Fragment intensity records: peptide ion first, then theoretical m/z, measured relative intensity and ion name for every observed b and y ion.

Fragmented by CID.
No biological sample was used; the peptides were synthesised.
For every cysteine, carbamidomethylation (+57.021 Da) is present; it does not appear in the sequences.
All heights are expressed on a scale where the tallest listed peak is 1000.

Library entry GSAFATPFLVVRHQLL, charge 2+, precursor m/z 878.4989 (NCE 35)
-----
1221.747; 1000 y10
812.952; 980 b15^2
756.410; 760 b14^2
666.405; 300 y5
765.473; 290 y6
661.901; 280 y11^2
864.541; 270 y7
611.377; 260 y10^2
779.372; 200 b8
977.625; 160 y8
770.954; 140 y13^2
1322.794; 140 y11
806.472; 130 y14^2
1246.694; 130 b12
697.419; 120 y12^2
1090.593; 100 b11
535.251; 90 b6
849.988; 90 y15^2
991.525; 80 b10
510.303; 70 y4
1383.753; 70 b13
1124.694; 60 y9
1393.831; 60 y12
692.380; 50 b13^2
373.245; 30 y3
489.316; 30 y8^2
562.851; 30 y9^2
892.456; 30 b9
434.203; 20 b5
632.304; 20 b7
1540.900; 20 y13
-----

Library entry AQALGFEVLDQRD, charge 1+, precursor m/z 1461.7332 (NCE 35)
-----
1328.696; 1000 b12
418.204; 642 y3
745.384; 418 y6
1262.638; 328 y11
1078.516; 269 y9
1191.600; 194 y10
1044.536; 134 b10
816.425; 90 b8
929.509; 60 b9
1021.495; 60 y8
646.315; 45 y5
874.427; 45 y7
1390.696; 45 y12
533.231; 30 y4
588.314; 30 b6
1172.595; 30 b11
717.357; 15 b7
-----

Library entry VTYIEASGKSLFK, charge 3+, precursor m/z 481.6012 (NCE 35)
-----
622.392; 1000 y5
621.840; 930 y11^2
672.364; 390 y12^2
677.350; 130 b6
201.123; 100 b2
540.308; 90 y10^2
419.245; 40 y8^2
606.313; 10 b5
648.845; 10 b12^2
-----

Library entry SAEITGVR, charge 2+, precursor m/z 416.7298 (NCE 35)
-----
432.257; 1000 y4
674.383; 930 y6
545.341; 750 y5
331.209; 600 y3
288.119; 440 b3
159.076; 420 b2
401.203; 400 b4
337.695; 290 y6^2
502.251; 290 b5
373.214; 180 y7^2
175.119; 150 y1
658.341; 50 b7
274.187; 40 y2
216.632; 30 y4^2
559.272; 20 b6
-----

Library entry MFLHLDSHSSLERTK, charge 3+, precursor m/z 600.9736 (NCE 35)
-----
761.902; 1000 y13^2
705.360; 820 y12^2
522.775; 470 y9^2
757.370; 430 b6
636.831; 420 y11^2
835.436; 360 y14^2
820.452; 270 y7
733.420; 210 y6
534.750; 200 b9^2
279.116; 170 b2
491.234; 140 b8^2
580.289; 130 y10^2
529.259; 120 b4
479.259; 90 y8^2
533.304; 90 y4
392.200; 80 b3
642.343; 80 b5
646.388; 80 y5
410.730; 60 y7^2
578.266; 60 b10^2
699.330; 60 b12^2
404.262; 50 y3
827.904; 50 b14^2
844.402; 50 b7
777.380; 40 b13^2
1044.543; 40 y9
1159.570; 30 y10
367.214; 20 y6^2
634.808; 20 b11^2
957.511; 20 y8
422.705; 10 b7^2
981.461; 10 b8
-----

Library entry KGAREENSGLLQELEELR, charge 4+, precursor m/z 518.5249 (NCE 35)
-----
706.860; 1000 b13^2
471.576; 720 b13^3
546.288; 620 y4
509.270; 440 b14^3
578.309; 370 b11^2
642.339; 300 b12^2
428.562; 290 b12^3
552.285; 210 b15^3
659.372; 210 y5
788.415; 210 y6
417.246; 150 y3
385.875; 140 b11^3
521.767; 130 b10^2
330.190; 120 y5^2
595.299; 100 b16^3
763.402; 90 b14^2
288.203; 60 y2
458.740; 60 y7^2
632.994; 60 b17^3
643.851; 50 y11^2
394.711; 40 y6^2
175.119; 30 y1
465.225; 30 b9^2
892.445; 30 b16^2
273.648; 20 y4^2
605.646; 20 y15^3
648.332; 20 y17^3
916.473; 20 y7
-----

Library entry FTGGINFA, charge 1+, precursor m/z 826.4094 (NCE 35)
-----
737.362; 1000 b7
590.293; 320 b6
476.250; 300 b5
578.293; 260 y6
351.166; 70 y3
363.166; 40 b4
679.341; 40 y7
464.250; 30 y4
521.272; 20 y5
-----

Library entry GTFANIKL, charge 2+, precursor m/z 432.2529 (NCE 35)
-----
353.218; 1000 y6^2
705.429; 940 y6
732.404; 720 b7
558.361; 460 y5
366.706; 410 b7^2
604.309; 390 b6
487.324; 320 y4
260.197; 300 y2
159.076; 230 b2
132.102; 190 y1
377.182; 160 b4
491.225; 110 b5
373.281; 100 y3
306.145; 50 b3
403.742; 40 y7^2
-----

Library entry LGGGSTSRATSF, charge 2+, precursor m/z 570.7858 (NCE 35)
-----
488.246; 1000 b11^2
888.453; 540 b10
514.244; 350 y11^2
253.118; 290 y2
668.336; 240 y6
485.733; 220 y10^2
769.384; 190 y7
560.267; 180 b7
787.406; 170 b9
457.222; 160 y9^2
716.369; 160 b8
970.459; 120 y10
975.485; 120 b11
1027.480; 120 y11
354.166; 110 y3
444.730; 110 b10^2
856.416; 110 y8
473.235; 80 b6
394.206; 70 b9^2
913.437; 70 y9
425.203; 60 y4
581.304; 60 y5
228.134; 50 b3
372.188; 50 b5
385.196; 50 y7^2
166.086; 40 y1
285.156; 40 b4
428.712; 20 y8^2
171.113; 10 b2
-----

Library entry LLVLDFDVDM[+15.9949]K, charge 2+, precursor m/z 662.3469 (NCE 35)
-----
998.450; 1000 y8
885.366; 910 y7
1097.518; 910 y9
770.339; 420 y6
549.263; 380 y9^2
326.244; 330 b3
227.175; 310 b2
554.355; 230 b5
623.271; 220 y5
409.175; 210 y3
915.519; 170 b8
439.328; 130 b4
1030.546; 120 b9
508.244; 110 y4
816.450; 110 b7
294.148; 90 y2
701.423; 90 b6
605.805; 80 y10^2
1177.581; 60 b10
499.729; 10 y8^2
1210.602; 10 y10
-----

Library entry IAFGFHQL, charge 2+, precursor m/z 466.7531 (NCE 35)
-----
748.378; 1000 y6
374.692; 610 y6^2
410.211; 370 y7^2
185.128; 320 b2
601.309; 300 y5
401.206; 150 b7^2
819.415; 130 y7
544.288; 110 y4
332.197; 80 b3
389.218; 60 b4
397.219; 60 y3
801.404; 60 b7
536.287; 30 b5
673.346; 20 b6
-----

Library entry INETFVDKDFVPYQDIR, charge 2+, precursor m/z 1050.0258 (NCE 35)
-----
791.405; 1000 y6
1308.647; 340 b11
1152.568; 250 y9
1280.663; 230 y10
1395.690; 220 y11
1037.542; 210 y8
890.473; 160 y7
1811.849; 150 b15
871.941; 120 y14^2
1494.759; 100 y12
1209.579; 90 b10
1062.510; 80 b9
704.361; 70 b6
819.388; 60 b7
936.462; 60 y15^2
605.293; 50 b5
993.484; 50 y16^2
947.483; 40 b8
1641.827; 40 y13
474.245; 30 b8^2
458.225; 20 b4
640.835; 20 y10^2
694.352; 20 y5
357.177; 10 b3
403.230; 10 y3
531.289; 10 y4
821.417; 10 y13^2
1568.763; 10 b13
1742.875; 10 y14
1924.933; 10 b16
-----

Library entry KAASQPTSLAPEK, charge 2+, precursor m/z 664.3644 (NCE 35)
-----
842.462; 1000 y8
955.521; 890 b10
373.208; 690 y3
1199.627; 330 y12
1128.589; 280 y11
444.245; 190 y4
884.484; 160 b9
1057.552; 160 y10
1181.616; 150 b12
486.267; 130 b5
970.520; 70 y9
276.155; 40 y2
557.329; 40 y5
644.361; 40 y6
771.400; 40 b8
358.208; 30 b4
745.409; 30 y7
200.139; 20 b2
271.176; 20 b3
583.320; 20 b6
591.312; 20 b12^2
600.317; 20 y12^2
684.367; 20 b7
1052.573; 20 b11
442.745; 10 b9^2
-----